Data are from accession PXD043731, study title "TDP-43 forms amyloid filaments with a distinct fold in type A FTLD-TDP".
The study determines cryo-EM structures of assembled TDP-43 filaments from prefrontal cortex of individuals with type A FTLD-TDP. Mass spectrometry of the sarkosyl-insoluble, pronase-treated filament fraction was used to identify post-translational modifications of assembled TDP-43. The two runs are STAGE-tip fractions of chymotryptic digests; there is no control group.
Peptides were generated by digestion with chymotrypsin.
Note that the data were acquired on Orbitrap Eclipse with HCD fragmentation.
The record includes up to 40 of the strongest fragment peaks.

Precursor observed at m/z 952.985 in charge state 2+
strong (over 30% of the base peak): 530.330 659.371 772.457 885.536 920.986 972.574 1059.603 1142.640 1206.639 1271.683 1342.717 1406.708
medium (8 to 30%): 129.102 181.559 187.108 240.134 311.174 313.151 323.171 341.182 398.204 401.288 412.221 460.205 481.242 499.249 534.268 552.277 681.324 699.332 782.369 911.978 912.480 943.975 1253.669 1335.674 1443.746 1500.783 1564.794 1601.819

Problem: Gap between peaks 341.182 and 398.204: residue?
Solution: Between the peaks lies a gap of 57.022, matching glycine (G), for which the residue mass is 57.021.

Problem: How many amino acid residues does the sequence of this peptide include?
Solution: The peptide is 17 residues long.

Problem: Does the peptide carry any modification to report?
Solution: Yes. On the peptide: cyclisation to pyroglutamate on the N-terminus and oxidation on M8.

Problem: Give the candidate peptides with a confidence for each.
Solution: [Gln->pyro-Glu]-QKTGTAEM[Oxidation]SSILEERIL
Chance of being right: 0.99

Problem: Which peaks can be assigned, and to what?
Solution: b2 = 240.134, b3-H2O = 323.171, b3 = 341.182, b4 = 398.204, y3 = 401.288, b5-H2O = 481.242, b5 = 499.249, y4 = 530.330, b6-H2O = 552.277, y5 = 659.371, b7-H2O = 681.324, b7 = 699.332, y6 = 772.457, b8-CH4SO = 782.369, y7 = 885.536, precursor-CH4SO(2+) = 920.986, precursor-H2O(2+) = 943.975, y8 = 972.574, y9 = 1059.603, y10-CH4SO = 1142.640, y10 = 1206.639, y11-CH4SO = 1271.683, y11 = 1335.674, y12-CH4SO = 1342.717, y12 = 1406.708, y14-CH4SO = 1500.783, y14 = 1564.794

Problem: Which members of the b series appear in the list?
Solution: b2, b3, b4, b5 and b7.